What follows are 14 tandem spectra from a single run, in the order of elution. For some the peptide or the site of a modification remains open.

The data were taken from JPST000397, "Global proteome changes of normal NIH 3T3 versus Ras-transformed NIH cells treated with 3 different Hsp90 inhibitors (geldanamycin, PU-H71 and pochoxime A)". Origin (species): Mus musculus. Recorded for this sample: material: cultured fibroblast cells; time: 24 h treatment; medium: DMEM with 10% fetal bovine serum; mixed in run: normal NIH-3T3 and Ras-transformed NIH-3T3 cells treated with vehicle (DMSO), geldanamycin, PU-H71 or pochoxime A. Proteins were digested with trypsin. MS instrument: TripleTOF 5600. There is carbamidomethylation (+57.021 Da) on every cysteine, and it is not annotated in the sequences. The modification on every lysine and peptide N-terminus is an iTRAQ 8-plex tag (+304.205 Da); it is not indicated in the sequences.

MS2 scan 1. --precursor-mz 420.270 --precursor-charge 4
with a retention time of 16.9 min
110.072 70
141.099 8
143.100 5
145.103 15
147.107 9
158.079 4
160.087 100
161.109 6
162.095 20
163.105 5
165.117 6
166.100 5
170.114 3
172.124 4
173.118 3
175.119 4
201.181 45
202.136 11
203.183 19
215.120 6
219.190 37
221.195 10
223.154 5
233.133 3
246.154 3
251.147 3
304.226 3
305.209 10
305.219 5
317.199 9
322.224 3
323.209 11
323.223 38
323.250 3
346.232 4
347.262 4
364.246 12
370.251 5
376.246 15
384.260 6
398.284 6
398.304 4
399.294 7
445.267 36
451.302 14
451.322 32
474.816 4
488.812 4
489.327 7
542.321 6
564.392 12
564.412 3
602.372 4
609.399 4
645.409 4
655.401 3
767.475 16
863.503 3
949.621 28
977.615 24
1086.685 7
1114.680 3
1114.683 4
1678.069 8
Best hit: unknown

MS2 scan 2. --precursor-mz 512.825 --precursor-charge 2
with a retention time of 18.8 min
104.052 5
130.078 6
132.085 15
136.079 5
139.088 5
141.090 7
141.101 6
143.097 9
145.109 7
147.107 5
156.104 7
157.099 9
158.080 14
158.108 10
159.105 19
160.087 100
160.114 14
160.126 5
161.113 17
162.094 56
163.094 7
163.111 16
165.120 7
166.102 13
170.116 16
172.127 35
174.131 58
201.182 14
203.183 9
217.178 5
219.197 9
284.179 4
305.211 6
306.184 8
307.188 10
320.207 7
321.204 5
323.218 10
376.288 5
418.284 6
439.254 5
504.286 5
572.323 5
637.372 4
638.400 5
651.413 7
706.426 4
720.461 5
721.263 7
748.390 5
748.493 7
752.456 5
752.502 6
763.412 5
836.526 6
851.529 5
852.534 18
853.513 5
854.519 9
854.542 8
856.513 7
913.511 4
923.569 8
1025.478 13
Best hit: unassigned

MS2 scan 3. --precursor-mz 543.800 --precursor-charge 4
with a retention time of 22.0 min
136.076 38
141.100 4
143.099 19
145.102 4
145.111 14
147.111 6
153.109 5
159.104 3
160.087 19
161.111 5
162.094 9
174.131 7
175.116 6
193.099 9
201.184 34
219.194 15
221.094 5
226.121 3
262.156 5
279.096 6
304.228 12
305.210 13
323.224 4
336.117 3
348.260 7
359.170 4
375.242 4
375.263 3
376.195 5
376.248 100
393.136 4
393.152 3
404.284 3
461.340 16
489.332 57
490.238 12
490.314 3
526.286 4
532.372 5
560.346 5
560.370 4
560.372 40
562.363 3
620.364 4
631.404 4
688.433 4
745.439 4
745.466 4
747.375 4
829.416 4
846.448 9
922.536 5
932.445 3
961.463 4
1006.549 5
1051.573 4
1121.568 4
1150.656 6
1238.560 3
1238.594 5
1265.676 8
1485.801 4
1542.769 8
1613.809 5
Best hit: no peptide assigned
Several fragments fit a peptide of similar m/z: ALAAGGYDVEKNNSR, 4+, precursor 544.05. Ions: y3 (376.195); b2 (489.332); y4 (490.238); b3 (560.370); b4 (631.404); b5 (688.433); y5 (922.536); y6 (1051.573); y7 (1150.656); y8 (1265.676); y12 (1613.809)

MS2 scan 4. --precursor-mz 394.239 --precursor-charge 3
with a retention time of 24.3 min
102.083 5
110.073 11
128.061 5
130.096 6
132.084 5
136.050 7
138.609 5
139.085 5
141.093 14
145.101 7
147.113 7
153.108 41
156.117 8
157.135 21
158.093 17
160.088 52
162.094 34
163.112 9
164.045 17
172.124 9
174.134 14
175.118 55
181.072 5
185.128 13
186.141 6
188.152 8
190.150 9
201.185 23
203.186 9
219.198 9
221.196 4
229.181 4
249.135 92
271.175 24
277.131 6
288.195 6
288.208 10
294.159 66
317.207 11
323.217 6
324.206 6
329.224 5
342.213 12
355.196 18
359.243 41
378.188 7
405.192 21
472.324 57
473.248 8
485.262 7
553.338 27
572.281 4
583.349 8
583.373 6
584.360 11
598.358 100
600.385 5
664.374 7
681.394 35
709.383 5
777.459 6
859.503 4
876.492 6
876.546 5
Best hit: FEQLLAR (50%); alternatively something else (50%)
Ions assigned: y1 (175.118); y3 (359.243); y4 (472.324); y5 (600.385); b3 (709.383); y1-NH3 (158.093); y3-NH3 (342.213); y5-NH3 (583.349); a2 (553.338); a3 (681.394)

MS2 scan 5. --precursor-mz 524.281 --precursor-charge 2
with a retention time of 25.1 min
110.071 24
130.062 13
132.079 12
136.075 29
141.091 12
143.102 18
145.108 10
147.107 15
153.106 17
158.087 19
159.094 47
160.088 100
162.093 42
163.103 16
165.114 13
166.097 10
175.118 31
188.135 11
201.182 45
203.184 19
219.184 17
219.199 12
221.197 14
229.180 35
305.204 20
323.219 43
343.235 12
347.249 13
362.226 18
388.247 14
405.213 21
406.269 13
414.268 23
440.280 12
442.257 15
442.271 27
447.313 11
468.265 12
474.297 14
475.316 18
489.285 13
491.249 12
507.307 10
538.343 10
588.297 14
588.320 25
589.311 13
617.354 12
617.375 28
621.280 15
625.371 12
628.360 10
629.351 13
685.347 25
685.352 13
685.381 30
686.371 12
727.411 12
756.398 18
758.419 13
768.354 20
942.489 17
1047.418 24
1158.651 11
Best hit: none found

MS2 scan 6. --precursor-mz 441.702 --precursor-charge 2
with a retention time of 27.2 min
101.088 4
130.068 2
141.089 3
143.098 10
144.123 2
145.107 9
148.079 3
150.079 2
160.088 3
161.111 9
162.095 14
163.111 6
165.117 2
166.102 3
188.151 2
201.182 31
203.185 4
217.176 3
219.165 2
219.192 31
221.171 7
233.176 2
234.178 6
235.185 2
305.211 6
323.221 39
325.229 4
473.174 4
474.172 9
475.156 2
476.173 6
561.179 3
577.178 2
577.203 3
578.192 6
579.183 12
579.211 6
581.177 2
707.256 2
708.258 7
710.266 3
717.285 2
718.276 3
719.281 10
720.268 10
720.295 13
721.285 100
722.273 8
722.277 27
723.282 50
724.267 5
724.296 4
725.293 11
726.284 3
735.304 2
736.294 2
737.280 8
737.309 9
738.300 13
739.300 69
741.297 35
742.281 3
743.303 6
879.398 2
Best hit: none found

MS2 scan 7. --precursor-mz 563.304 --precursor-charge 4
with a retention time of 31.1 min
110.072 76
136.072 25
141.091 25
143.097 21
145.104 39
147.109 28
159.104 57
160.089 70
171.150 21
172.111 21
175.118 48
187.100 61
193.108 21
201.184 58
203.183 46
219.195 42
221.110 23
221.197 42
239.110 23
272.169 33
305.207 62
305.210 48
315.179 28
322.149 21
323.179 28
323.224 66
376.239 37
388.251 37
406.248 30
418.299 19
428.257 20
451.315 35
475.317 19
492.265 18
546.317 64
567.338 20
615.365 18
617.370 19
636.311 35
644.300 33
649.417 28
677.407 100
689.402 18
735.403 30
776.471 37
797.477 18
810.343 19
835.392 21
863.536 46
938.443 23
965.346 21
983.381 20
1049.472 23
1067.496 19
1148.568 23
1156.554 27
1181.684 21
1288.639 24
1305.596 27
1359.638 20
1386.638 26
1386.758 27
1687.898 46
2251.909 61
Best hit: unknown

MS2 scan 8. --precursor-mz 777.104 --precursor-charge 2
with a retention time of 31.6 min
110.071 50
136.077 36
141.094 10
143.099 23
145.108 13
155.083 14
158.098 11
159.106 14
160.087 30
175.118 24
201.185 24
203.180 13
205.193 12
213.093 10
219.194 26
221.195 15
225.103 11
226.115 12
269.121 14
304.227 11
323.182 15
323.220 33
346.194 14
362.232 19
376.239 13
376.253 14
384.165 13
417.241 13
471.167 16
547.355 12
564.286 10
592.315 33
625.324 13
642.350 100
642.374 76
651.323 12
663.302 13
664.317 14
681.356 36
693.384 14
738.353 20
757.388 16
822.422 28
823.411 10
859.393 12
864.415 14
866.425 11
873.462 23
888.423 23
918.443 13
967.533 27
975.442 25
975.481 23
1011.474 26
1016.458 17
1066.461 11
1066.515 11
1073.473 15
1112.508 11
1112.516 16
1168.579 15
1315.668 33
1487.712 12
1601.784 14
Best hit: no reliable match

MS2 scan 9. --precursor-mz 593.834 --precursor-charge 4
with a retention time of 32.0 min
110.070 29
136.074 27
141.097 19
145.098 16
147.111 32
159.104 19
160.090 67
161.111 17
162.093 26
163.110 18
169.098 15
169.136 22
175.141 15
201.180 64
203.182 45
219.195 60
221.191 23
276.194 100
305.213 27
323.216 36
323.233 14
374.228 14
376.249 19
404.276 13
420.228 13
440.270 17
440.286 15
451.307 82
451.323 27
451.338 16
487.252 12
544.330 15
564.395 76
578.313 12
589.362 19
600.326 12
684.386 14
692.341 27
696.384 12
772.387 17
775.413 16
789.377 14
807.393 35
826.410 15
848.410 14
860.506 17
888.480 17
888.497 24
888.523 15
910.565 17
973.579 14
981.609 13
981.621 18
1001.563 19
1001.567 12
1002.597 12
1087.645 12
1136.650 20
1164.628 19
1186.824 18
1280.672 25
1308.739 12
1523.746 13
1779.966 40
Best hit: none found

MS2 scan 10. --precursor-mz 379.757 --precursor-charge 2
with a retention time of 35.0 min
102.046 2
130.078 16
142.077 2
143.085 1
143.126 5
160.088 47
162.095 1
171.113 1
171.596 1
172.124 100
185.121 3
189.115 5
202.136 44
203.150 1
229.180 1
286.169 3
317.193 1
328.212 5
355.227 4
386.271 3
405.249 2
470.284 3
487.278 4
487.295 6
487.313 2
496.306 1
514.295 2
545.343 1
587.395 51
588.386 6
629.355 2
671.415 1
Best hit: unassigned

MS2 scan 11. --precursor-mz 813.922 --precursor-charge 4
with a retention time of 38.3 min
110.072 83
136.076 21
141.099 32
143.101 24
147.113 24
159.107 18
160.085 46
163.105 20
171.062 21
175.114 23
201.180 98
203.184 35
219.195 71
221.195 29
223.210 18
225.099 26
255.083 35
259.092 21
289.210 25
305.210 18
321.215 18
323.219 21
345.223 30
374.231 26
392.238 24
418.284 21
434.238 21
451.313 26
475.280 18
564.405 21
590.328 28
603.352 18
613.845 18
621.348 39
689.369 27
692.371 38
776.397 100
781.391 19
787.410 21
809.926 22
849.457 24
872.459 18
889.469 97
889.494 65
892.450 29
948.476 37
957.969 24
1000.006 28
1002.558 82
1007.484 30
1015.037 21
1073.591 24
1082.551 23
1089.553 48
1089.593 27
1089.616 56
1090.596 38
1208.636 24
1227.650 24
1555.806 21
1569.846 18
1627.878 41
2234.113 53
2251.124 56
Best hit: no peptide assigned

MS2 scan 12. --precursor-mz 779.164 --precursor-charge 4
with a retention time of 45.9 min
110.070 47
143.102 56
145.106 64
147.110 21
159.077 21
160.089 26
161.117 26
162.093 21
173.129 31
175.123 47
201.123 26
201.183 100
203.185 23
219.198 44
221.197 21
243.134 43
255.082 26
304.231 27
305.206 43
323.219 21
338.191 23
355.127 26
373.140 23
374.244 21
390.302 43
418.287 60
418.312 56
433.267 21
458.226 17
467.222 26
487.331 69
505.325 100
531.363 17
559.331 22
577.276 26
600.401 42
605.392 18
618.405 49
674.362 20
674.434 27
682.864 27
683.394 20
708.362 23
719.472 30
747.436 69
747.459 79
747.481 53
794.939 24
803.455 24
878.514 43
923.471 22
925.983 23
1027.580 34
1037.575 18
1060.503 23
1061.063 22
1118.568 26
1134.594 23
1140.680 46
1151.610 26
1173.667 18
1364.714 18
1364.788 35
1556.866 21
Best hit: ISIEMNGTLEDQLSHLKQYER isolated at M+1 (90%)
Modifications: only the fixed ones
Calculated monoisotopic mass: 3111.6484 Da
Stretches of unproven order: I1-S2, M5-N6, G7-D11, Q12-H15, K17-Q18, Y19-R21
Ions assigned: y3 (467.222); y5 (1027.580); y6 (1140.680); y10²⁺ (803.455); y15²⁺ (1061.063); b2 (505.325); b3 (618.405); b4 (747.459); y4-H2O (577.276); y8-NH3²⁺ (674.362); y10-NH3²⁺ (794.939); b3-H2O (600.401); a1 (390.302); immonium H (110.070)

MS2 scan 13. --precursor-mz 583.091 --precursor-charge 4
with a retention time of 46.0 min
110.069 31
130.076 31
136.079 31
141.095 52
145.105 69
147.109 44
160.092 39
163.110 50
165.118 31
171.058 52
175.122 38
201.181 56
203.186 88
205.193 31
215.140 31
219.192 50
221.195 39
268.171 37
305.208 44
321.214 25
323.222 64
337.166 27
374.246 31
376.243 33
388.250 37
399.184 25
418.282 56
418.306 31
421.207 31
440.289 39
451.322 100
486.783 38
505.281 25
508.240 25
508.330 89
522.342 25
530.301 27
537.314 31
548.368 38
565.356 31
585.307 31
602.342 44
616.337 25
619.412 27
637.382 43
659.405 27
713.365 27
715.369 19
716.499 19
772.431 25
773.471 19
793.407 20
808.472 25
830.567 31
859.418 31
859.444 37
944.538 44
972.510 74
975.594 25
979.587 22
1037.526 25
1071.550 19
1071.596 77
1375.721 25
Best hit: no confident match

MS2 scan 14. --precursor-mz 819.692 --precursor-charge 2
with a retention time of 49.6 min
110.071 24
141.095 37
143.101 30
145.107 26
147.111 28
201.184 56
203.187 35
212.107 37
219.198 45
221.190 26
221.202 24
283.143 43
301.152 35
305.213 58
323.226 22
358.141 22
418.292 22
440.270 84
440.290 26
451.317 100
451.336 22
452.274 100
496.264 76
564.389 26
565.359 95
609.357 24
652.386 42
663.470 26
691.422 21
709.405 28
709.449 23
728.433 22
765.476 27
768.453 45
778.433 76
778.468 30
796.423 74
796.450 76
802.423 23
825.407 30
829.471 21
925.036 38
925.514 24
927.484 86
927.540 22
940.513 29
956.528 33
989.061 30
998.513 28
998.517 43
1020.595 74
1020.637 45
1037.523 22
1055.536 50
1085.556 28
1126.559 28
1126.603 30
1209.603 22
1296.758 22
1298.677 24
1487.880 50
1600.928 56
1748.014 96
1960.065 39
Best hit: no peptide assigned